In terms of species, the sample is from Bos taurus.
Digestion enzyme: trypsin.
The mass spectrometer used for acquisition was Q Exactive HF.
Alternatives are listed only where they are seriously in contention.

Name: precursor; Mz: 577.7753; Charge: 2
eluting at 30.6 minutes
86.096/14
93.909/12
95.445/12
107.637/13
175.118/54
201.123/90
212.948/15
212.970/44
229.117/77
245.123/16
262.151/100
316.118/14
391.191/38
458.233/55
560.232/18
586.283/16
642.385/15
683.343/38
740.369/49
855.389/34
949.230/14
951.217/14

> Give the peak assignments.
ion	m/z
y1 +R	175.118
y4 +PAD	458.233
y7 +PGA	683.343
y8 +G	740.369
y9 +D	855.389
b2 +DL	229.117
a2	201.123
immonium L/I	86.096

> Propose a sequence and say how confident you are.
DLADGPGAPADR
Estimated confidence: very strong

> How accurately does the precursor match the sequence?
Referenced to the computed m/z of 577.7755, the error is -0.3 ppm.

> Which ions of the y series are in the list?
y1, y4, y7, y8 and y9.

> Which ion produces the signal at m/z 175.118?
Ion: y1. m/z: 175.118. Corresponds to the last residue (R), charge 1+.